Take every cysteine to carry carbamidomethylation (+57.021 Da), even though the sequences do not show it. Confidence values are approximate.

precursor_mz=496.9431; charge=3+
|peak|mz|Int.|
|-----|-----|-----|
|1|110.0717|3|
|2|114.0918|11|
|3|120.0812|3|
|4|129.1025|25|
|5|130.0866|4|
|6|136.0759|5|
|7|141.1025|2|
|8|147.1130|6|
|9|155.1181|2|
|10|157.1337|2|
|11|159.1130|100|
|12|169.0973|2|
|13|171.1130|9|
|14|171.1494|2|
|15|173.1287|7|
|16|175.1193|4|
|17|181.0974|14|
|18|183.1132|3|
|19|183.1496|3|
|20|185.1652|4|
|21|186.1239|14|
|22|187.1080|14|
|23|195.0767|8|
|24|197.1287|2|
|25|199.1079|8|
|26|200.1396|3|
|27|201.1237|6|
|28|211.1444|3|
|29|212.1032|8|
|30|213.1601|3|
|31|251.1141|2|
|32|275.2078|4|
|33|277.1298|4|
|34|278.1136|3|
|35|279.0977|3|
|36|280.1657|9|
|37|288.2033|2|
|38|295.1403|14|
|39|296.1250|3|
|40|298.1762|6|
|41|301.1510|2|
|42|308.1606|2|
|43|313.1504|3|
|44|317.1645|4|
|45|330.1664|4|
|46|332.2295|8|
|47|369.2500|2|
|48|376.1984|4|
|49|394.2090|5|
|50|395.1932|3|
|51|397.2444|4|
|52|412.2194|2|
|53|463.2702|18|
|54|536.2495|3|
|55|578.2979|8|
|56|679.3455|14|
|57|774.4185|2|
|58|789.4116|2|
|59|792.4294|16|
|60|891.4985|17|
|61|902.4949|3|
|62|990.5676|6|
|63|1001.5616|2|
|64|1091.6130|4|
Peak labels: y1 147.1130, y2 275.2078, y3 332.2295, y4 463.2702, y5 578.2979, y6 679.3455, y7 792.4294, y8 891.4985, y9 990.5676, y10 1091.6130, b2 187.1080, b3 301.1510, y1-H2O 129.1025, y1-NH3 130.0866, y7-H2O 774.4185, b2-H2O 169.0973, a2 159.1130, internal-PT-CO 171.1130, internal-TV-CO 173.1287, internal-PT-H2O 181.0974, internal-TV-H2O 183.1132, internal-VL-CO 185.1652, internal-GK 186.1239, internal-PT 199.1079, internal-TV 201.1237, internal-NP 212.1032, internal-VL 213.1601, internal-PTV-H2O 280.1657, internal-NPT-H2O 295.1403, internal-PTV 298.1762, internal-NPT 313.1504, internal-MGK 317.1645, internal-LTD 330.1664, internal-PTVV 397.2444, internal-VNPT 412.2194
Peptide: SVNPTVVLTDMGKK (near certain, 99%)
Chemical formula: C64H113N17O21S | Calculated monoisotopic mass: 1487.8018 Da | Cleavages seen: 12 of 13 | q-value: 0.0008 | Source protein: Carbonyl reductase [NADPH] 2 (Cbr2, P08074) | Measured neutral mass: 1487.807 Da | Order not fixed by the main ion series: S1-V2

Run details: The sample originates from Mus musculus. Sample conditions: strain: C57BL/6J; material: isolated lung alveolar type 2 cells; genotype: Sftpc I73T knock-in with Emc3 deletion in AT2 cells (I73T/CreERT;Emc3 flox/flox). The digestion used trypsin. The peptide ions were fragmented by HCD; the mass spectrometer was Q Exactive HF.